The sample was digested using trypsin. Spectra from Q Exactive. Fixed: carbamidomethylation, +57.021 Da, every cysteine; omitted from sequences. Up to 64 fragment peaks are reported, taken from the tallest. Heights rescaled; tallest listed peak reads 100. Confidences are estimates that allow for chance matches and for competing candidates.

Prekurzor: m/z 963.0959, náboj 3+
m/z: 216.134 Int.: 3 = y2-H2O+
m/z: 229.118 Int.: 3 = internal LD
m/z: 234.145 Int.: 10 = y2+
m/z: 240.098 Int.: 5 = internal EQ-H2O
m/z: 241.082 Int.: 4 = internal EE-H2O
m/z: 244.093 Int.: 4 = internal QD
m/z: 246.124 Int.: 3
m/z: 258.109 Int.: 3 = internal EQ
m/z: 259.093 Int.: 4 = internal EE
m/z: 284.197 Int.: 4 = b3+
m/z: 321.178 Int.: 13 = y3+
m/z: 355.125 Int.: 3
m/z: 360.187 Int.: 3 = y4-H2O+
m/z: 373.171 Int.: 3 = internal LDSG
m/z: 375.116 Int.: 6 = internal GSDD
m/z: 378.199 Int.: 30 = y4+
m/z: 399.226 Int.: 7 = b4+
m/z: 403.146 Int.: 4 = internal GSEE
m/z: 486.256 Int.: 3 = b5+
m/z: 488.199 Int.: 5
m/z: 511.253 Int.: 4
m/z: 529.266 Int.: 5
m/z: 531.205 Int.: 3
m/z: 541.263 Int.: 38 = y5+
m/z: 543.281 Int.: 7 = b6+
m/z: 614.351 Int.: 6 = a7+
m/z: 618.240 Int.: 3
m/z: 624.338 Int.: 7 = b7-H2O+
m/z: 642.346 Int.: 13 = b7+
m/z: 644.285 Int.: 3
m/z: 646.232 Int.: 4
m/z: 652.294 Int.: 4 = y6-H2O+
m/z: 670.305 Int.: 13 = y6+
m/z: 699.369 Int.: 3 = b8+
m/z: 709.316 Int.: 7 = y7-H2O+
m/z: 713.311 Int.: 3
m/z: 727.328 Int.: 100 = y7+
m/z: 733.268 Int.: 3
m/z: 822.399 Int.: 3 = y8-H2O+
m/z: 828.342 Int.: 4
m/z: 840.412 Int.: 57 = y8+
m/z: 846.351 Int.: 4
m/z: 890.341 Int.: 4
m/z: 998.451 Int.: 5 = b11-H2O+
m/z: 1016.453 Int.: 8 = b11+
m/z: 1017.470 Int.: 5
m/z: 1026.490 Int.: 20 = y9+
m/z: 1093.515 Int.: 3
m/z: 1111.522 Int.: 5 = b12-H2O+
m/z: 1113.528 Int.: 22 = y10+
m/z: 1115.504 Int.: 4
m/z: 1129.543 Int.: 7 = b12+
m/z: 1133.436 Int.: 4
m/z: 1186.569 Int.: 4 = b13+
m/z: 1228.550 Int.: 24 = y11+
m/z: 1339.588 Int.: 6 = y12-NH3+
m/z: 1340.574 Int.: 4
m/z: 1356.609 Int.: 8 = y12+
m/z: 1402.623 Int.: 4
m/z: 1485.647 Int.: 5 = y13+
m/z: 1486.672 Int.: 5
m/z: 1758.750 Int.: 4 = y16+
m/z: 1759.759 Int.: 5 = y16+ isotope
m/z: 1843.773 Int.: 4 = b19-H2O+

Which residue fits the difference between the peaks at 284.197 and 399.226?
Delta = 115.029; match: aspartate (D) (residue mass 115.027).

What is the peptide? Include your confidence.
GLLDSGVGSDDIGSEEQDSWLGEYGSSK, 0.99

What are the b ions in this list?
b3, b4, b5, b6, b7, b8, b11, b12 and b13.

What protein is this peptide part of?
Signal recognition particle receptor subunit beta (FUG_LOCUS323919, A0A2H3FMB3, Gibberella zeae), residues 219 to 246.